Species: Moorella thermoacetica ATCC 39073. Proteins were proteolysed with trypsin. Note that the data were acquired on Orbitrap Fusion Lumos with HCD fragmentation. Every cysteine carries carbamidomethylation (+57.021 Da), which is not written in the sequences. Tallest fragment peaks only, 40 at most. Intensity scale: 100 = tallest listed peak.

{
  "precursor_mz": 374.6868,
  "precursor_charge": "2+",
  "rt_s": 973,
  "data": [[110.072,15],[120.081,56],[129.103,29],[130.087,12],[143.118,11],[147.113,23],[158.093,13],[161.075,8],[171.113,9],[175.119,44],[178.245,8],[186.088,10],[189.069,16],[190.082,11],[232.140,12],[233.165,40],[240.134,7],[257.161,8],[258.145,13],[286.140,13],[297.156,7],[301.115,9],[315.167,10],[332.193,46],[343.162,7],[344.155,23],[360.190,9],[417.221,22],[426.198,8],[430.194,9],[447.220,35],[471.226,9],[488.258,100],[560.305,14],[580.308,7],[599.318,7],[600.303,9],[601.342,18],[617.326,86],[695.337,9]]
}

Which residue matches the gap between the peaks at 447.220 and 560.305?
Taking the difference yields 113.085, in agreement with leucine or isoleucine (L/I), residue mass 113.084.

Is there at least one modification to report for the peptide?
No modification to report.

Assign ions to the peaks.
147.113 (y1 +K); 332.193 (y3 +GQ); 447.220 (y4 +D); 560.305 (y5 +L); 617.326 (y6 +G); 189.069 (b2 +MG); 129.103 (y1-18); 130.087 (y1-17); 257.161 (y2-18); 258.145 (y2-17); 315.167 (y3-17); 430.194 (y4-17); 599.318 (y6-18); 600.303 (y6-17); 161.075 (a2); 286.140 (GLD internal); 301.115 (DGQ internal); 343.162 (GLDG internal)

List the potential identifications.
MGLDGQK (99%)

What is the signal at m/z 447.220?
m/z 447.220: y4, the last 4 residues (DGQK), charge 1+.

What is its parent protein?
Pyruvate, phosphate dikinase (Moth_0607, Q2RKV2), residues 416 to 422 (other genes whose proteins hold it: 1).